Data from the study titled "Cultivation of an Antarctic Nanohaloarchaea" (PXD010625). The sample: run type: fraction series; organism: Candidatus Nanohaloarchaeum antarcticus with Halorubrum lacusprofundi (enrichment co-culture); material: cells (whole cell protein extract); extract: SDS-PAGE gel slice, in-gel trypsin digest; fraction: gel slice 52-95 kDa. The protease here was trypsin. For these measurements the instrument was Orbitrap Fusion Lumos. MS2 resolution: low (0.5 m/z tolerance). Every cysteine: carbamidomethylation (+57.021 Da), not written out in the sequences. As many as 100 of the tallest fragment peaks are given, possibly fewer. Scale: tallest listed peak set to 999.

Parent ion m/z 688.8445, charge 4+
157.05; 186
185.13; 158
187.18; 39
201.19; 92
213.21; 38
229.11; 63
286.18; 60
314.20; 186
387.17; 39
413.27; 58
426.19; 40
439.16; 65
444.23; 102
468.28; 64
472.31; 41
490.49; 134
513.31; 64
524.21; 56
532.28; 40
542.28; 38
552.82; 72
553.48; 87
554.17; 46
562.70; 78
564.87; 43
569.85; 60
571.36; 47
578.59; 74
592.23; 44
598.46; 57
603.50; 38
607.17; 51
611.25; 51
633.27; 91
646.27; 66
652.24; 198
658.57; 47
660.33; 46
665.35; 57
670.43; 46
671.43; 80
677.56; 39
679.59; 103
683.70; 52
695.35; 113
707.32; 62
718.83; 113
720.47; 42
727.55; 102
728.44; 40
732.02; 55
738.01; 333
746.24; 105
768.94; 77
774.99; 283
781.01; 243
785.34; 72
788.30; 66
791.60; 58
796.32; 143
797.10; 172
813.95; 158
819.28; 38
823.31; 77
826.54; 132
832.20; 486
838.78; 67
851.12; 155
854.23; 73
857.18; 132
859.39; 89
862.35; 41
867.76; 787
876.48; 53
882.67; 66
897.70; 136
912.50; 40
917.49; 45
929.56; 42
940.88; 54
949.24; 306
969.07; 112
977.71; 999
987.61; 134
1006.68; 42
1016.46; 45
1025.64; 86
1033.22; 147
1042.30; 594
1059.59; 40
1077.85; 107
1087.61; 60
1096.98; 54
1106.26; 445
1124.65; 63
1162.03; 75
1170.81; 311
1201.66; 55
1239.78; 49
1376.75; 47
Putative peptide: ALEVEGAEGYAATNHDVKAVEYFLR (prob. 99%)
Precursor error: -0.5 ppm
Cleavages seen: 19 of 24
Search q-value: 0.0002
Observed mass: 2751.349 Da
Order not shown by the fragments: A1-L2, N14-H15, Y22-R25
Matched peaks: {"y4+": 598.46, "y5+": 727.55, "y6+": 826.54, "y7+": 897.70, "y8+": 1025.64, "y9+": 1124.65, "y10+": 1239.78, "y12++": 746.24, "y13++": 796.32, "y14++": 832.20, "y15++": 867.76, "y16++": 949.24, "y16+++": 633.27, "y17++": 977.71, "y18++": 1042.30, "y18+++": 695.35, "y19++": 1077.85, "y19+++": 718.83, "y20++": 1106.26, "y20+++": 738.01, "y21++": 1170.81, "y21+++": 781.01, "y22+++": 813.95, "y23+++": 857.18, "b2+": 185.13, "b3+": 314.20, "b4+": 413.27, "b5+": 542.28, "b7+": 670.43, "y18-H2O++": 1033.22, "a3+": 286.18, "a2+ or y1-H2O+": 157.05, "y17+++ or b7-H2O+": 652.24, "y5+ iso1": 728.44}